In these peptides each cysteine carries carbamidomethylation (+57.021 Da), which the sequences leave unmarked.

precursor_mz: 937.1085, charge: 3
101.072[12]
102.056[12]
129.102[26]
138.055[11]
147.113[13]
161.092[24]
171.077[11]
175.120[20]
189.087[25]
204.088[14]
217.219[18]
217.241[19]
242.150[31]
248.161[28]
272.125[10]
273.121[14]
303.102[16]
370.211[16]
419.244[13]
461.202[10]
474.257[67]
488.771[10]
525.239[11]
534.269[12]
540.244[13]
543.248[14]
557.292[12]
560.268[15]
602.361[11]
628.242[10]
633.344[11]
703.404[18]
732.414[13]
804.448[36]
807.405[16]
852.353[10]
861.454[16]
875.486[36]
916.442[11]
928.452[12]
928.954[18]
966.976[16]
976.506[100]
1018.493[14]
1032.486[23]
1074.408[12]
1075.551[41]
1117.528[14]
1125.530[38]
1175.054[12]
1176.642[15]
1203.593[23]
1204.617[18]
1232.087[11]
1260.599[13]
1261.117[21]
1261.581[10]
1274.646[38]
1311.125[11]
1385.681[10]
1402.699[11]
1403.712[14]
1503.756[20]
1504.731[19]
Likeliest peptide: TSTGNVWMTHEEMESLTATTKPETK
Reliability: near certain, 99%
Also possible: -
Modifications: none | Elemental formula: C118H189N31O44S2 | Monoisotopic mass: 2808.2946 Da | Error: +3.2 ppm | Intensity explained: 44% | Bonds covered: 17 of 24 | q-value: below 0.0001 | Source protein: Liprin-alpha-3 (PPFIA3, O75145) | Organism: Homo sapiens | Order taken from the database: T1-S2, H10-E14, S15-L16, P22-E23
Fragment ions: y1 +K = 147.11; y2 +T = 248.16; y4 +PE = 474.26; y5 +K = 602.36; y6 +T = 703.40; y7 +T = 804.45; y8 +A = 875.49; y9^2 +T = 488.77; y11 +SL = 1176.64; y16^2 = 916.44; y17^2 +T = 966.98; y18^2 +M = 1032.49; y19^2 +W = 1125.53; y20^2 +V = 1175.05; y21^2 +N = 1232.09; y22^2 +G = 1260.60; y23^2 +T = 1311.13; b2 +TS = 189.09; b5 +TGN = 461.20; b6 +V = 560.27; y1-H2O = 129.10; b2-H2O = 171.08; b3-H2O = 272.13; b6-NH3 = 543.25; b15-NH3^2 = 852.35; a2 = 161.09; internal TGN = 273.12; imm E = 102.06

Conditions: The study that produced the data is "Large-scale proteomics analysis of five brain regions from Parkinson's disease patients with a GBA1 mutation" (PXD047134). Sample: Homo sapiens. Sample details: material: brain tissue; clinical group: idiopathic Parkinson's disease. Proteins were subjected to digestion with trypsin. These are HCD spectra acquired on Q Exactive HF.